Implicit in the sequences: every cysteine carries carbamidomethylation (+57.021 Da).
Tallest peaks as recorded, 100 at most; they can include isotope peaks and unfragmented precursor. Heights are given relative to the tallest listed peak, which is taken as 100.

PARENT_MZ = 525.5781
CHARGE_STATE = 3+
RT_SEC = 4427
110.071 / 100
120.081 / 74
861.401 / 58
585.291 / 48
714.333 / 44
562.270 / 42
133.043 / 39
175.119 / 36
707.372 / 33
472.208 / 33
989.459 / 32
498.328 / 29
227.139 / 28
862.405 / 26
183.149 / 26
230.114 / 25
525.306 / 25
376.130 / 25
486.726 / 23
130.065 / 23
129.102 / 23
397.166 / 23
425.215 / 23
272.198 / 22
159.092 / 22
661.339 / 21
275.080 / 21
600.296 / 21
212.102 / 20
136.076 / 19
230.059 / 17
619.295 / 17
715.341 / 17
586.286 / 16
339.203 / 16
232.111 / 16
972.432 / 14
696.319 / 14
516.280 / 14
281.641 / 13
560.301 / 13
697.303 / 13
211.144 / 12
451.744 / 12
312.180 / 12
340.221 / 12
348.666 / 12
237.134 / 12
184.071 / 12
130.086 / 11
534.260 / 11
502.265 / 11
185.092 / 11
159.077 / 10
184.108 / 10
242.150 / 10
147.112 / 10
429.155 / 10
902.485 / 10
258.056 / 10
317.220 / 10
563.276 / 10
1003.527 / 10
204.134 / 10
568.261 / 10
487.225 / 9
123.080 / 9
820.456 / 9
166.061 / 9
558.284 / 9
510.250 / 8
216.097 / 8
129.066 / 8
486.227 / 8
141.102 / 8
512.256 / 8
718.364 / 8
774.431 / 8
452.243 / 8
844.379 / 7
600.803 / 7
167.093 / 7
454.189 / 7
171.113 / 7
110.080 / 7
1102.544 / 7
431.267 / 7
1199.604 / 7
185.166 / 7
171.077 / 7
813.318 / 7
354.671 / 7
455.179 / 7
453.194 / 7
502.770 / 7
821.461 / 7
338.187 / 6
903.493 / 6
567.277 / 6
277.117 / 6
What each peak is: y1 +R 175.119, y2 +H 312.180, y3 +C 472.208, y4 +L 585.291, y7 +QFE 989.459, y8 +L 1102.544, y9 +P 1199.604, y9 2+ 600.296, b2 +CN 275.080, b3 +T 376.130, b6 +PLQ 714.333, b7 +F 861.401, y5-H2O 2+ 348.666, y7-H2O 2+ 486.227, y7-NH3 2+ 486.726, b2-NH3 258.056, b4-H2O 455.179, b5-H2O 568.261, b6-H2O 696.319, b6-NH3 697.303, b7-NH3 844.379, b8-H2O 972.432, a1 133.043, internal-PL-CO 183.149, internal-PL 211.144, internal-NT 216.097, internal-LQ 242.150, internal-FE 277.117, internal-PLQ 339.203, immonium H 110.071, immonium F 120.081, y7-NH3 2+ iso1 487.225, y9 2+ iso1 600.803, b6 iso1 715.341, b7 iso1 862.405
Best hit: CNTPLQFELCHR
Certainty: almost certain
Modifications: only the fixed ones | Monoisotopic mass: 1573.7130 Da | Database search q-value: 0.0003 | Order taken from the database: C1-N2

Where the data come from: Proteolytic enzyme: trypsin. These are HCD spectra.